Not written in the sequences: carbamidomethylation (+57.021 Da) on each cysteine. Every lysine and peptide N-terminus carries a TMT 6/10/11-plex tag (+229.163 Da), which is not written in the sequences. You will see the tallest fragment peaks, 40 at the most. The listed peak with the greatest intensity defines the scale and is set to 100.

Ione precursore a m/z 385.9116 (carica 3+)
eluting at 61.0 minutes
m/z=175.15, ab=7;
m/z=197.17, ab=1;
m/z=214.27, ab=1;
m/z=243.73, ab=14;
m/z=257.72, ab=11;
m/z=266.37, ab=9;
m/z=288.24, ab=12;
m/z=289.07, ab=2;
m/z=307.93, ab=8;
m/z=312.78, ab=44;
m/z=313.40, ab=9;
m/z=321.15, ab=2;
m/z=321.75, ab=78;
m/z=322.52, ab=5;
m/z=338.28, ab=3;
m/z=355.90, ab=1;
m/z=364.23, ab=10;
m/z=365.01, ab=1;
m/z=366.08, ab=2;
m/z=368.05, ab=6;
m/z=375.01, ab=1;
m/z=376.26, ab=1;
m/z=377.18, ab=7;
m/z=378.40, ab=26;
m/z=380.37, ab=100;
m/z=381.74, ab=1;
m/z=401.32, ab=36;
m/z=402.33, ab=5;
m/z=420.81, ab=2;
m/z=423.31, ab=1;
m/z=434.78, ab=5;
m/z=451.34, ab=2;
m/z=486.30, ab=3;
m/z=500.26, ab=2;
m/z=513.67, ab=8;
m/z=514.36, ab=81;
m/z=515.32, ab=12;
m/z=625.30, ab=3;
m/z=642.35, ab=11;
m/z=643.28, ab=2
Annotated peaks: 175.15 -> y1 +R, 288.24 -> y2 +L, 401.32 -> y3 +I, 514.36 -> y4 +L, 377.18 -> b1 +F, 378.40 -> b4++ +HQL, 434.78 -> b5++ +I, 625.30 -> b3-NH3, 486.30 -> a2, 257.72 -> y4++ or b2++, 321.75 -> y5++ or b3++, 642.35 -> b3 or y5, 402.33 -> y3 isotope, 515.32 -> y4 isotope
Best candidate: FHQLILR
Confidence: near certain
PTMs: only the fixed ones
Elemental formula: C52[13C]4H91N14[15N]O11
Calculated monoisotopic mass: 1154.7127 Da
Intensity explained: 55%
Source protein: Ras-related protein M-Ras (Mras, O08989)
Position in protein: 106-112
Measured neutral mass: 1154.713 Da
Residues the ladder does not order: H2-Q3

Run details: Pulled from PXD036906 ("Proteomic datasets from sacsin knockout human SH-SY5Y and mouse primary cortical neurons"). Sample source (organism): Mus musculus. Cleavage enzyme: trypsin. Ions fragmented via CID. MS2 resolution: low (0.5 m/z tolerance).